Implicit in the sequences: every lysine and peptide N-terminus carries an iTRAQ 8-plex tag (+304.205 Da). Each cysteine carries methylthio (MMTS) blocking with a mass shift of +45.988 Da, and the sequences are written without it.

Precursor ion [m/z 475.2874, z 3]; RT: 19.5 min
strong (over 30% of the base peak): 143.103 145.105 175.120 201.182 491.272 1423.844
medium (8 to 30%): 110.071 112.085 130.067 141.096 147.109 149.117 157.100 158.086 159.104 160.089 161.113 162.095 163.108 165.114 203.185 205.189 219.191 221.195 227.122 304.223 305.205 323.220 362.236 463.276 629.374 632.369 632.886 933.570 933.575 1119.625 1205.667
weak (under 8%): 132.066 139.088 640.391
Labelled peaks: y(1) +R 175.120 | y(6) 933.575 | b(1) +G 362.236 | b(2) +E 491.272 | a(2) 463.276 | prec 1423.844
Candidate: GEPATGKR
Confidence in the match: probable, 90%
Modifications: only the fixed ones; Error: -0.0 ppm; Share of listed intensity explained: 28%; Backbone bonds with an ion: 3 of 7; Taxon: Homo sapiens

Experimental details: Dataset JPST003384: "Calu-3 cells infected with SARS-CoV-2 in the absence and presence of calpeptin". Sample organism: Homo sapiens. Sample conditions: strain: Calu-3; material: cells. The proteins had been digested by trypsin. The spectra were recorded on TripleTOF 5600.